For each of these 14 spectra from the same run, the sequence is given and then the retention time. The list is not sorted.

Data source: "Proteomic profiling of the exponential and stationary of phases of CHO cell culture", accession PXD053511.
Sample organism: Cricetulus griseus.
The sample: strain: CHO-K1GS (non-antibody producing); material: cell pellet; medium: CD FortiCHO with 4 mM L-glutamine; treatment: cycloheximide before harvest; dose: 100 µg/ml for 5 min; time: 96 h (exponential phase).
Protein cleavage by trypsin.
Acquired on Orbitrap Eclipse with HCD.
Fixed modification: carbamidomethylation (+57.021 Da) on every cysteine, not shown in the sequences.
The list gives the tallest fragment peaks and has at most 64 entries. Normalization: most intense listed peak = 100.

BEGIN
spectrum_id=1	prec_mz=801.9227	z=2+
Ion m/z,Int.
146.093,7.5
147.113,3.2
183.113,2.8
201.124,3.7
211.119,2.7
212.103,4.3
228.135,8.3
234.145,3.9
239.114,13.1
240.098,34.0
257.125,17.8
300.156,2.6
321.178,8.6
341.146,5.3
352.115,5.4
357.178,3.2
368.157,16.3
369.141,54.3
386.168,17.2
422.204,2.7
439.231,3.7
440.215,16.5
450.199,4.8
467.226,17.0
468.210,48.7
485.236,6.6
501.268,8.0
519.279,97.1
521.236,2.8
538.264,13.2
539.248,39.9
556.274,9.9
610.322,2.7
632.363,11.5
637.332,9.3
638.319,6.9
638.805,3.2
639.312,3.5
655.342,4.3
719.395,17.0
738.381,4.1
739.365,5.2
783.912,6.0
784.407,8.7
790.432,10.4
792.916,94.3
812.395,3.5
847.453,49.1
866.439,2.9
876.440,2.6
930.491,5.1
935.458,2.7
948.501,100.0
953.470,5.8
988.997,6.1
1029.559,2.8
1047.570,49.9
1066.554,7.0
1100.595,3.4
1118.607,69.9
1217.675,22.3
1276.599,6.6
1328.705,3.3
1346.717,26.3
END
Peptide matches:
1. QQEVAVTGASLPTSSK (0.99)
Peak assignments:
948.501  y10
519.279  y5
792.916  precursor-H2O^2+
1118.607  y12
369.141  b3-NH3
1047.570  y11
847.453  y9
468.210  b4-NH3
539.248  b5-NH3
240.098  b2-NH3
1346.717  y14
1217.675  y13
257.125  b2
386.168  b3
719.395  y7
467.226  b4-H2O
368.157  b3-H2O
538.264  b5-H2O
239.114  b2-H2O
632.363  y6
790.432  y8
556.274  b5
637.332  b6-H2O
321.178  y3
501.268  y5-H2O
1066.554  b11-H2O
638.319  b6-NH3
485.236  b4
953.470  b10-H2O
739.365  b7-NH3
930.491  y10-H2O
655.342  b6
738.381  b7-H2O
234.145  y2
201.124  internal-VT
1100.595  y12-H2O
1328.705  y14-H2O
147.113  y1
357.178  internal-QEV
866.439  b9-H2O
1029.559  y11-H2O
183.113  internal-VT-H2O
300.156  internal-EVA
RT (min): 45.0

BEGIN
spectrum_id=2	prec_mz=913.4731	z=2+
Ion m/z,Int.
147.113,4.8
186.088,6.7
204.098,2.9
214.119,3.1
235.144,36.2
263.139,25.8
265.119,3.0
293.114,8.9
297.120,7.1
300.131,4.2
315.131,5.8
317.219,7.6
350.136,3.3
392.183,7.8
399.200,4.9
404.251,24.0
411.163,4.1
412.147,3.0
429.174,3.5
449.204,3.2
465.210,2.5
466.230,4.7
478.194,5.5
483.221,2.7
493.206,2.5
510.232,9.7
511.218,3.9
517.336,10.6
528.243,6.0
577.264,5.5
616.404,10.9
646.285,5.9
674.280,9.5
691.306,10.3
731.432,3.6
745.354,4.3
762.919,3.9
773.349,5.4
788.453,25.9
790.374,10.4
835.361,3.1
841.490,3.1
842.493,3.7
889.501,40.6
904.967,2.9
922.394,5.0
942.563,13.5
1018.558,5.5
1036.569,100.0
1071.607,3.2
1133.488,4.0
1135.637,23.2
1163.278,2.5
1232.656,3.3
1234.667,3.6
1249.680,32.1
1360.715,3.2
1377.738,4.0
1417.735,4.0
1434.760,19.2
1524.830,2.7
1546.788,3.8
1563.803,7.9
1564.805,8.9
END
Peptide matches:
1. VYEGQNVFTGDVISGLK (0.99)
Peak assignments:
1036.569  y10
889.501  y9
235.144  a2
1249.680  y12
788.453  y8
263.139  b2
404.251  y4
1135.637  y11
1434.760  y14
616.404  y6
517.336  y5
790.374  b7
691.306  b6
674.280  b6-NH3
1564.805  y15 13C
293.114  internal-YE
1563.803  y15
392.183  b3
317.219  y3
297.120  internal-EGQ-H2O
186.088  internal-GQ
315.131  internal-EGQ
478.194  internal-YEGQ
577.264  b5
1018.558  y10-H2O
773.349  b7-NH3
399.200  internal-GQNV
147.113  y1
300.131  internal-GQN
1377.738  y13
1417.735  y14-NH3
1546.788  y15-NH3
731.432  y7
429.174  internal-EGQN
350.136  internal-YEG
1232.656  y12-NH3
449.204  b4
1360.715  y13-NH3
214.119  internal-NV
265.119  internal-YE-CO
904.967  precursor-NH3^2+
RT (min): 81.0

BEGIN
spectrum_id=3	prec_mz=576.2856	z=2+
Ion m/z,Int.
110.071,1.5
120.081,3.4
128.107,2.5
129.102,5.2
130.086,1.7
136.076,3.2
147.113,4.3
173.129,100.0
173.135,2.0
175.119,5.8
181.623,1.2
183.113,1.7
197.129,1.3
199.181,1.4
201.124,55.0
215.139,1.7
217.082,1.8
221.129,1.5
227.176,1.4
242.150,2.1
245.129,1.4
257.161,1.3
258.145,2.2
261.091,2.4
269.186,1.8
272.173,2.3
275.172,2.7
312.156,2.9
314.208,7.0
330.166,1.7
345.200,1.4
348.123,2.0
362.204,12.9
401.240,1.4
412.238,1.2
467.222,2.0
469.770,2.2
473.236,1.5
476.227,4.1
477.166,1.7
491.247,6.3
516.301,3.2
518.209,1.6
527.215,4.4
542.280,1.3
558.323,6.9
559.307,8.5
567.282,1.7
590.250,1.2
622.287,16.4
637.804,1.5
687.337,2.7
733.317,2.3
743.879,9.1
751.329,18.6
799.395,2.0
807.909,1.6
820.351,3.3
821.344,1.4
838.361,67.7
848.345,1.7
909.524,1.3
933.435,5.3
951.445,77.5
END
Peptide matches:
1. SILSEMESQK (0.99)
Peak assignments:
173.129  a2
951.445  y8
838.361  y7
201.124  b2
751.329  y6
622.287  y5
362.204  y3
314.208  b3
491.247  y4
933.435  y8-H2O
129.102  y1-H2O
147.113  y1
476.227  y8^2+
820.351  y7-H2O
312.156  internal-LSE-H2O
275.172  y2
261.091  internal-EM
733.317  y6-H2O
258.145  y2-NH3
348.123  internal-SEM
467.222  y8-H2O^2+
217.082  internal-SE
330.166  internal-LSE
130.086  y1-NH3
567.282  precursor-H2O^2+
183.113  b2-H2O
477.166  internal-SEME
473.236  y4-H2O
401.240  b4
227.176  internal-IL
199.181  internal-IL-CO
257.161  y2-H2O
RT (min): 55.8

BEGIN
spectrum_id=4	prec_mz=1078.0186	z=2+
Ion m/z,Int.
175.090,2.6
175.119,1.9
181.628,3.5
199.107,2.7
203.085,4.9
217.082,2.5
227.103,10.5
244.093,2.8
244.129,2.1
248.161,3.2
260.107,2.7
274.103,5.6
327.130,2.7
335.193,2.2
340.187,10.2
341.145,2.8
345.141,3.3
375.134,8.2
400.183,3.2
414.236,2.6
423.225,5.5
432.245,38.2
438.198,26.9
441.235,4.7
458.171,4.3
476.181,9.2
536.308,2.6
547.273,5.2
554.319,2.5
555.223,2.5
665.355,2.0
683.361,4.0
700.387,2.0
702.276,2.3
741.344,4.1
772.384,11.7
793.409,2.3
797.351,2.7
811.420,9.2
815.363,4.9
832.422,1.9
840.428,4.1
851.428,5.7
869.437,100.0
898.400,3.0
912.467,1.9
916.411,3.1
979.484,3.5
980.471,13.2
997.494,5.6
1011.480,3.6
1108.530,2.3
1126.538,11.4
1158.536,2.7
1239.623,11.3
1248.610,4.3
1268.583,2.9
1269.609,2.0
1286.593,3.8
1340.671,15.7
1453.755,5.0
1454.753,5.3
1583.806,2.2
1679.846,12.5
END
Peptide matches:
1. MAGDTPELTLEQPPQDPSTK (0.99)
Peak assignments:
869.437  y8
432.245  y4
438.198  internal-PPQD
1340.671  y12
980.471  y9-NH3
1679.846  y15
772.384  y7
1126.538  y10
1239.623  y11
227.103  internal-PE
340.187  internal-PEL
476.181  b5
375.134  b4
851.428  y8-H2O
274.103  internal-GDT
997.494  y9
1454.753  y13 13C
547.273  y5
1453.755  y13
815.363  b8
203.085  b2
441.235  internal-TPEL
458.171  b5-H2O
840.428  y15^2+
683.361  internal-PELTLE
1286.593  b12
1011.480  b10-H2O
979.484  y9-H2O
345.141  internal-AGDT
248.161  y2
916.411  b9
898.400  b9-H2O
1268.583  b12-H2O
341.145  internal-PQD
244.093  internal-QD
260.107  b3
199.107  internal-TP
1158.536  b11
797.351  b8-H2O
414.236  y4-H2O
175.090  a2
554.319  internal-PELTL
217.082  internal-DT
555.223  b6-H2O
1108.530  y10-H2O
702.276  b7
335.193  y3
RT (min): 63.1

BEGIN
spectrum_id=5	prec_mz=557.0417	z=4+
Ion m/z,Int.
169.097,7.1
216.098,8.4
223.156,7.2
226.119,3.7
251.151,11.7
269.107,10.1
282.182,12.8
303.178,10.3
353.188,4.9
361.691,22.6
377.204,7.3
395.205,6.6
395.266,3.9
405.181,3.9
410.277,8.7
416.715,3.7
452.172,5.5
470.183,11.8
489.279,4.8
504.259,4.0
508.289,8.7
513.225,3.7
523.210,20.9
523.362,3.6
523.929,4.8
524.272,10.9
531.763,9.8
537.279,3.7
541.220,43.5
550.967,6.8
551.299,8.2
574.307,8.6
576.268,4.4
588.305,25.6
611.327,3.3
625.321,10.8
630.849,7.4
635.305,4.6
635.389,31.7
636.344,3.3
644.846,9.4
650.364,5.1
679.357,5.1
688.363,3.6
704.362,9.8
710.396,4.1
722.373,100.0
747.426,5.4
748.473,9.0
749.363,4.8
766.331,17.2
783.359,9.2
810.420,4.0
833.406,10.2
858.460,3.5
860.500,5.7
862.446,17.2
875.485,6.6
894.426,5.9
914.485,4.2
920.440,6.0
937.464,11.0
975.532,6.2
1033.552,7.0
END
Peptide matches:
1. HMNSAPQKPALISQPTFTEK (0.99)
Peak assignments:
722.373  y6
541.220  b5
635.389  internal-PQKPAL
588.305  b11^2+
361.691  y6^2+
523.210  b5-H2O
766.331  b7
282.182  internal-PAL
470.183  b4
937.464  y8
524.272  y4
625.321  y5
833.406  y7-NH3
269.107  b2
531.763  b10^2+
704.362  y6-H2O
644.846  b12^2+
410.277  internal-KPAL
216.098  internal-SQ
377.204  y3
169.097  internal-AP
920.440  y8-NH3
894.426  b8
452.172  b4-H2O
679.357  b13-H2O^2+
576.268  internal-PTFTE
395.266  internal-PALI
416.715  y7-H2O^2+
226.119  internal-PQ
513.225  a5
688.363  b13^2+
Probably co-isolated: HLLMSIDQR/2 at m/z 556.80, with b2 251.151, y2 303.178, y6 749.363, b7 810.420, y7 862.446, y8 975.532
RT (min): 42.4

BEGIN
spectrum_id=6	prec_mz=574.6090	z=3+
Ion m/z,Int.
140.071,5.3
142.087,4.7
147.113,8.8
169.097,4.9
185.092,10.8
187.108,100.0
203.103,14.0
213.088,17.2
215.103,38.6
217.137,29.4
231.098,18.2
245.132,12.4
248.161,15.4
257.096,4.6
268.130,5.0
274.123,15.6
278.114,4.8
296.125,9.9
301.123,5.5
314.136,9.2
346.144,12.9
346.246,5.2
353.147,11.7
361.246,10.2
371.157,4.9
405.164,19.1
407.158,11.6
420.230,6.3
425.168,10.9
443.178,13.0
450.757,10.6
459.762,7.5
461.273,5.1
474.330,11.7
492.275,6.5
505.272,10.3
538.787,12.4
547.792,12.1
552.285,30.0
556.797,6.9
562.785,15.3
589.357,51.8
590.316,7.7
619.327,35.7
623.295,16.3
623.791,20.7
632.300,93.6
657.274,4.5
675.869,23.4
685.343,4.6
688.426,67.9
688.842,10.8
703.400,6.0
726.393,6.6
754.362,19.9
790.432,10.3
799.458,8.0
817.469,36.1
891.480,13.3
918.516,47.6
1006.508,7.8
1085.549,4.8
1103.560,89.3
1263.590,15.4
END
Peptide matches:
1. DVMICPDTSLEDAKK (0.99)
Peak assignments:
187.108  a2
632.300  y11^2+
1103.560  y10
215.103  b2
552.285  y10^2+
217.137  internal-MI-CO
623.791  y11-NH3^2+
754.362  y13^2+
405.164  internal-MIC
213.088  internal-PD
623.295  y11-H2O^2+
274.123  internal-IC
1263.590  y11
891.480  y8
346.144  b3
245.132  internal-MI
688.842  y12^2+
185.092  internal-PD-CO
790.432  y7
296.125  internal-PDT-H2O
314.136  internal-PDT
147.113  y1
1006.508  y9
590.316  y5
703.400  y6
346.246  y3
461.273  y4
1085.549  y10-H2O
Probably co-isolated: ETTEVDLLTK/2 at m/z 574.81, with b2 231.098, y2 248.161, y3 361.246, y4 474.330, y5 589.357, y6 688.426, y7 817.469, y8 918.516
RT (min): 52.3

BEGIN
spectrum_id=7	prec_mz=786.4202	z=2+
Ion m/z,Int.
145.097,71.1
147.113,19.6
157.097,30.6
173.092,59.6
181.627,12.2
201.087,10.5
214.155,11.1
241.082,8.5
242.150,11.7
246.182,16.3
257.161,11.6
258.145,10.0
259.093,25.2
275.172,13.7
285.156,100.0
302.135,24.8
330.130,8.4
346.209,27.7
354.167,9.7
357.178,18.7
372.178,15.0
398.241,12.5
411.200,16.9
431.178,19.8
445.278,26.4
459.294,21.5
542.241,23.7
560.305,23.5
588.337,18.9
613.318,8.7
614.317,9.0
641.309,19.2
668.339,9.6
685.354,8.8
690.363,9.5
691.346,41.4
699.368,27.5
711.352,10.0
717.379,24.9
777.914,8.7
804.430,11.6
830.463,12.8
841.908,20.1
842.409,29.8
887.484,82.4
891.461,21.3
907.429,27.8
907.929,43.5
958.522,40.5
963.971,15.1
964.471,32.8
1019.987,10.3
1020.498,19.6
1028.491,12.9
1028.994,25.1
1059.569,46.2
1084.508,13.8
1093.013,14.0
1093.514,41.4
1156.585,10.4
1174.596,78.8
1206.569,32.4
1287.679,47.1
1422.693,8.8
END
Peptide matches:
1. GVQLDTAGLEELAQK (0.99)
Peak assignments:
285.156  b3
887.484  y8
1174.596  y11
145.097  internal-TA-CO
173.092  internal-TA
1287.679  y12
1059.569  y10
958.522  y9
157.097  b2
346.209  y3
699.368  y6-H2O
259.093  internal-EE
717.379  y6
459.294  y4
147.113  y1
588.337  y5
357.178  internal-QLD
372.178  internal-LEE
275.172  y2
830.463  y7
398.241  b4
242.150  internal-QL
257.161  a3
214.155  internal-QL-CO
1156.585  y11-H2O
258.145  y2-NH3
354.167  internal-LEE-H2O
614.317  b6
685.354  b7
241.082  internal-EE-H2O
RT (min): 75.4

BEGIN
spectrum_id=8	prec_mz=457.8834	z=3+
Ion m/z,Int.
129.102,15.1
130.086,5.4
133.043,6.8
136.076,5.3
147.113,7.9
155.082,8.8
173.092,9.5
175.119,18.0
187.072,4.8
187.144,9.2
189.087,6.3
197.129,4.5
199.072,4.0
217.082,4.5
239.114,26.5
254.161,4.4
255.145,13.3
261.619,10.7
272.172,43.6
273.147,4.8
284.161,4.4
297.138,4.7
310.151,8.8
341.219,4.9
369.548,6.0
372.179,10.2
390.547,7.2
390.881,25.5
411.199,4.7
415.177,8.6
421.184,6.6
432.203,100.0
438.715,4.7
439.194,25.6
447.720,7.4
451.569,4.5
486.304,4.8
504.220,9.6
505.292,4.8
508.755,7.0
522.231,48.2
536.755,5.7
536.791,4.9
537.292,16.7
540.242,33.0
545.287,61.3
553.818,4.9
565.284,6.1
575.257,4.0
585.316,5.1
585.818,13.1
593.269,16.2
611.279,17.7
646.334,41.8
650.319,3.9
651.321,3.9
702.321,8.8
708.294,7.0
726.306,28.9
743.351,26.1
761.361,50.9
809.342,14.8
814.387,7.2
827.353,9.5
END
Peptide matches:
1. HTAETADTLCPR (0.99)
Peak assignments:
432.203  y3
545.287  y4
761.361  y6
522.231  b5-H2O
272.172  y2
646.334  y5
540.242  b5
726.306  b7
239.114  b2
743.351  y6-H2O
439.194  b4
175.119  y1
611.279  b6
593.269  b6-H2O
809.342  b8-H2O
255.145  y2-NH3
261.619  b5-H2O^2+
372.179  y6-H2O^2+
173.092  internal-TA
827.353  b8
155.082  internal-TA-H2O
310.151  b3
415.177  y3-NH3
814.387  y7-H2O
708.294  b7-H2O
133.043  immonium C(cam)
421.184  b4-H2O
189.087  internal-DT-CO
273.147  y4^2+
187.072  internal-AD
411.199  a4
297.138  b6-H2O^2+
217.082  internal-DT
254.161  y2-H2O
199.072  internal-DT-H2O
RT (min): 21.0

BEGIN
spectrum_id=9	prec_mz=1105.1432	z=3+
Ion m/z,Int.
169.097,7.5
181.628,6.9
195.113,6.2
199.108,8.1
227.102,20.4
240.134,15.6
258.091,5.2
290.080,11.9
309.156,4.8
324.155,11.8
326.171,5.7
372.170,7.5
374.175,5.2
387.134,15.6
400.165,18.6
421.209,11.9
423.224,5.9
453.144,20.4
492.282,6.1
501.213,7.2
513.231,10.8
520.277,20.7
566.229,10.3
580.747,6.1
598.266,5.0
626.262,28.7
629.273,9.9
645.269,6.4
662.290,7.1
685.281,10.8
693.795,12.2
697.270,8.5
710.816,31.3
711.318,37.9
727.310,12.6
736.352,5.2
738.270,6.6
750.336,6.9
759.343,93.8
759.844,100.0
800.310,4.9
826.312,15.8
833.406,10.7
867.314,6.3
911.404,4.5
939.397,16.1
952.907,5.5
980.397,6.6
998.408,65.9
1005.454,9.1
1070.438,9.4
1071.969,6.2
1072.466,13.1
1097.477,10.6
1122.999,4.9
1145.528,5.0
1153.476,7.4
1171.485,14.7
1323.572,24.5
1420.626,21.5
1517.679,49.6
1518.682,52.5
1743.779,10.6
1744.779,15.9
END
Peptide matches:
1. CEYLMELMTPAACPEPPPEVPTDGDHDEL (0.99)
Peak assignments:
759.844  y14^2+ 13C
759.343  y14^2+
998.408  y9
1518.682  y14 13C
1517.679  y14
711.318  y13^2+ 13C
710.816  y13^2+
626.262  internal-PAACPE
1323.572  y12
1420.626  y13
520.277  internal-PPPEV
453.144  b3
227.102  internal-PE
400.165  internal-PAAC
939.397  b7
1744.779  y16 13C
826.312  b6
387.134  internal-CPE
240.134  internal-PAA
1171.485  b9
1072.466  y20^2+ 13C
421.209  internal-PEPP
290.080  b2
324.155  internal-PEP
513.231  y4
685.281  y6
1743.779  y16
1097.477  y10
566.229  b4
1070.438  b8
697.270  b5
199.108  internal-TP
169.097  internal-PA
1153.476  b9-H2O
662.290  y12^2+
750.336  y14-H2O^2+
980.397  y9-H2O
1071.969  y20^2+
195.113  internal-PP
423.224  internal-PPEV
326.171  internal-PEV
258.091  internal-CP
374.175  internal-LME
800.310  y7
911.404  a7
RT (min): 106.7

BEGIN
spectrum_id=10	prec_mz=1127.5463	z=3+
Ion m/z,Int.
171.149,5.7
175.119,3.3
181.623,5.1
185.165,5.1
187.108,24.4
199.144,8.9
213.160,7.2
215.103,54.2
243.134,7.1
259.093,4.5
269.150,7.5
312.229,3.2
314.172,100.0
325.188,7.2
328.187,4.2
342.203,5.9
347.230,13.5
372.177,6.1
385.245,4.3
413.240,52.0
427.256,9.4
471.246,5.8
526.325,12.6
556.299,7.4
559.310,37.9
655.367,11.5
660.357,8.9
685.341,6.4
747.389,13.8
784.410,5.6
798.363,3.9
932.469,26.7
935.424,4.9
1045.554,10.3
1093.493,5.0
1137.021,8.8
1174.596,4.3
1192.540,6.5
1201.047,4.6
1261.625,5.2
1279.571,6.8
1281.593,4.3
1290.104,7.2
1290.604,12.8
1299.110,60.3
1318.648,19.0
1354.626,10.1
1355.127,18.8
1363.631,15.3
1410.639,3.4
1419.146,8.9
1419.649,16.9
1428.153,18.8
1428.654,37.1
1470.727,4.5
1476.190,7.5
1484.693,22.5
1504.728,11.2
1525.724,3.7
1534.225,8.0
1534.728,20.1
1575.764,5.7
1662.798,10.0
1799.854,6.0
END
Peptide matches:
1. DVVVLEEPVQGSEAEHSAWGSEIGQSTPDSLK (0.99)
Peak assignments:
314.172  b3
1299.110  y25^2+
215.103  b2
413.240  b4
559.310  y5
1428.654  y27^2+ 13C
932.469  y9
187.108  a2
1484.693  y28^2+
1534.728  y29^2+ 13C
1318.648  y13
1355.127  y26-NH3^2+
1428.153  y27^2+
1419.649  y27-NH3^2+
1363.631  y26^2+
747.389  y7
347.230  y3
1290.604  y25-NH3^2+
526.325  b5
655.367  b6
1504.728  y14
1045.554  y10
1354.626  y26-H2O^2+
1662.798  y16
660.357  y6
199.144  internal-VV
1419.146  y27-H2O^2+
1137.021  y22^2+
1534.225  y29^2+
1476.190  y28-NH3^2+
325.188  internal-PVQ
213.160  internal-VL
1290.104  y25-H2O^2+
243.134  internal-LE
1192.540  y23-NH3^2+
372.177  internal-LEE
1799.854  y17
342.203  internal-VLE
471.246  internal-VLEE
171.149  internal-VV-CO
1575.764  y15
784.410  b7
1261.625  y12
185.165  internal-VL-CO
1201.047  y23^2+
259.093  internal-EE
1174.596  y11
385.245  a4
1525.724  y29-NH3^2+
312.229  internal-VVL
RT (min): 81.7

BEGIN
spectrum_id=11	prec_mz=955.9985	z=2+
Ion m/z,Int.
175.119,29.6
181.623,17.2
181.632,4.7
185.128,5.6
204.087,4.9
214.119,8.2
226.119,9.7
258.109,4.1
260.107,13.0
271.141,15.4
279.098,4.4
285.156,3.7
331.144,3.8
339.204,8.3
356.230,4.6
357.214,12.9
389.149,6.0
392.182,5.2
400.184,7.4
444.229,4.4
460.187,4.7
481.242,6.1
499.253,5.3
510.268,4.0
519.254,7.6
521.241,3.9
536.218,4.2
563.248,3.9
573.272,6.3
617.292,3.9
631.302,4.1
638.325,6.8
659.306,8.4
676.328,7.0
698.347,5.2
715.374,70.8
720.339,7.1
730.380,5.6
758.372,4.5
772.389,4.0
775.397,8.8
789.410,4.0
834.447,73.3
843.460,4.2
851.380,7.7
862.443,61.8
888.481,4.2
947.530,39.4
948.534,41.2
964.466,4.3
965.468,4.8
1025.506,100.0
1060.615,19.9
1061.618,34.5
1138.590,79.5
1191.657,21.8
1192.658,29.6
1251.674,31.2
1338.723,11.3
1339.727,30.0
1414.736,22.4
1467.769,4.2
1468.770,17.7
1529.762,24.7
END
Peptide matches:
1. LAMQEFMILPVGASTFR (0.99)
Peak assignments:
834.447  y8
948.534  y9 13C
947.530  y9
1192.658  y11 13C
175.119  y1
1191.657  y11
1060.615  y10
1338.723  y12
851.380  b7
720.339  b6
638.325  y6
573.272  b5
389.149  internal-MQE
185.128  b2
965.468  b8 13C
460.187  internal-AMQE
444.229  b4
964.466  b8
536.218  internal-MQEF
1467.769  y13
510.268  y4
789.410  y14-H2O^2+
521.241  internal-EFMI
331.144  internal-AMQ
RT (min): 110.1

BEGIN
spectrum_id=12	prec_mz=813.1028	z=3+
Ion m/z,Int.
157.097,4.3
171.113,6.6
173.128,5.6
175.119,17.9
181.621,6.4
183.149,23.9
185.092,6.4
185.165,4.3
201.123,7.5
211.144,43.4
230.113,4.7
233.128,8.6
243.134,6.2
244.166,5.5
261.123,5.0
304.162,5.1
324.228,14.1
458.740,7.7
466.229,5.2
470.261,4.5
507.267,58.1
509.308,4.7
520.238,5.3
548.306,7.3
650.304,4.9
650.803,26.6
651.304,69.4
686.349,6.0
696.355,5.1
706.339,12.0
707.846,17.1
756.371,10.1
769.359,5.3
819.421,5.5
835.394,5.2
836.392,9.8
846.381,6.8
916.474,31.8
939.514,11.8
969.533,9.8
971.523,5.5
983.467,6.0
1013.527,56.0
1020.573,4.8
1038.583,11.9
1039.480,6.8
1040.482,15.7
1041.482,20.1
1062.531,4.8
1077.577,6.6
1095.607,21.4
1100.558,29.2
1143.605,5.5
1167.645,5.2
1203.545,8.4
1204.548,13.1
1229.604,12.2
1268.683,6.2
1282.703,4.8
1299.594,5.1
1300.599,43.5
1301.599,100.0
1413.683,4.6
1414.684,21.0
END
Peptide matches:
1. IGPLQSTLEVGLESPPLSVSEER (0.99)
Peak assignments:
507.267  y9^2+
1013.527  y9
916.474  y8
1100.558  y10
1095.607  b11
175.119  y1
1229.604  y11
706.339  y6
1038.583  b10
939.514  b9
458.740  y8^2+
171.113  b2
819.421  y7
520.238  y4
304.162  y2
1020.573  b10-H2O
509.308  b5
Probably co-isolated: LPLPYGFSAMQGWR/2 at m/z 811.92, with b2 211.144, b3 324.228, y7 835.394, y9 1039.480, y11 1299.594
RT (min): 96.0

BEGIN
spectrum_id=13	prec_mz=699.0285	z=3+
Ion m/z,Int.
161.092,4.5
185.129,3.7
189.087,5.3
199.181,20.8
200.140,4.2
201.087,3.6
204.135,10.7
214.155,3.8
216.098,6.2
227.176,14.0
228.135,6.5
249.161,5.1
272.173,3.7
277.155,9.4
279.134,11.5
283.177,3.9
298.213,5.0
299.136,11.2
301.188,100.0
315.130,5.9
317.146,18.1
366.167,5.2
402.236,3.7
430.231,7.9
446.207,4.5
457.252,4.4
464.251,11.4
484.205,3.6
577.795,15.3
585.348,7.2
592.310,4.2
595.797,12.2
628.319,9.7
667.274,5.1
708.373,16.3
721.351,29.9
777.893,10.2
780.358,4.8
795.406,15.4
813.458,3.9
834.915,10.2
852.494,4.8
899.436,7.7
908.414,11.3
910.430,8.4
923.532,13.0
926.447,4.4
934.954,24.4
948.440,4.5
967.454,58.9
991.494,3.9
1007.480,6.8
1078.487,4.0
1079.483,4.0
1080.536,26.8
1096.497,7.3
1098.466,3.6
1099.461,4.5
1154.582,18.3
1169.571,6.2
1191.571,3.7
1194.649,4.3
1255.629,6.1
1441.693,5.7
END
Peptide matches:
1. ILAENLGETPEDLDKGQPR (0.99)
Peak assignments:
721.351  y13^2+
934.954  y17^2+
199.181  a2
1154.582  y10
577.795  y10^2+
227.176  b2
777.893  y14^2+
834.915  y15^2+
628.319  y11^2+
899.436  y16^2+
585.348  y5
1255.629  y11
315.130  internal-AEN
1441.693  y13
298.213  b3
457.252  y4
926.447  y17-NH3^2+
991.494  y18^2+
813.458  y7
272.173  y2
Probably co-isolated: TSQLGDSPFYPGK/2 at m/z 698.84, with b2 189.087, y2 204.135, y3 301.188, b3 317.146, b4 430.231, y4 464.251, y6 708.373, y7 795.406, y8 910.430, y9 967.454, y10 1080.536, b10 1096.497
RT (min): 55.5

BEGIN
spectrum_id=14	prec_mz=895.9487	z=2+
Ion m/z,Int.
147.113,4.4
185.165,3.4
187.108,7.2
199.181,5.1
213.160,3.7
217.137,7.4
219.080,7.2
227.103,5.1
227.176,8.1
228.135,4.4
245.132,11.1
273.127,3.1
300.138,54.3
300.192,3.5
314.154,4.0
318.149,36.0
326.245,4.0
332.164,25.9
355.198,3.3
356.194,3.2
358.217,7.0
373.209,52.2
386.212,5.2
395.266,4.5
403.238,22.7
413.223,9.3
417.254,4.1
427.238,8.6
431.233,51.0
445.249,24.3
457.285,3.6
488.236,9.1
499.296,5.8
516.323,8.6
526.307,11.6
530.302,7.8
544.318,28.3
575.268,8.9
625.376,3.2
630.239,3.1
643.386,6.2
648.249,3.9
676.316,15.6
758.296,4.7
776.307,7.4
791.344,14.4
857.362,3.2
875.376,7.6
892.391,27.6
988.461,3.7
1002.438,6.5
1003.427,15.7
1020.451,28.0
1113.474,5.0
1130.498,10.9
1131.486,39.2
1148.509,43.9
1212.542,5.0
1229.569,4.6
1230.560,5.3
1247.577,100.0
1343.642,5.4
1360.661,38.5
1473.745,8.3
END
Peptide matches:
1. VSMLIVQQTDTSDPEK (0.99)
Peak assignments:
1247.577  y11
300.138  b3-H2O
373.209  y3
431.233  b4
1148.509  y10
1131.486  y10-NH3
1360.661  y12
318.149  b3
544.318  b5
1020.451  y9
892.391  y8
332.164  internal-SML
445.249  internal-SMLI
403.238  a4
1003.427  y9-NH3
676.316  y6
791.344  y7
526.307  b5-H2O
245.132  internal-ML
1130.498  y10-H2O
413.223  b4-H2O
488.236  y4
575.268  y5
516.323  a5
1473.745  y13
227.176  internal-LI
217.137  internal-ML-CO
219.080  internal-SM
187.108  b2
358.217  internal-MLI
1002.438  y9-H2O
643.386  b6
1343.642  y12-NH3
1230.560  y11-NH3
227.103  internal-PE
199.181  internal-LI-CO
1229.569  y11-H2O
147.113  y1
228.135  internal-VQ
314.154  internal-SML-H2O
326.245  internal-LIV
213.160  internal-IV
457.285  internal-MLIV
185.165  internal-IV-CO
355.198  y3-H2O
356.194  internal-VQQ
625.376  b6-H2O
RT (min): 60.2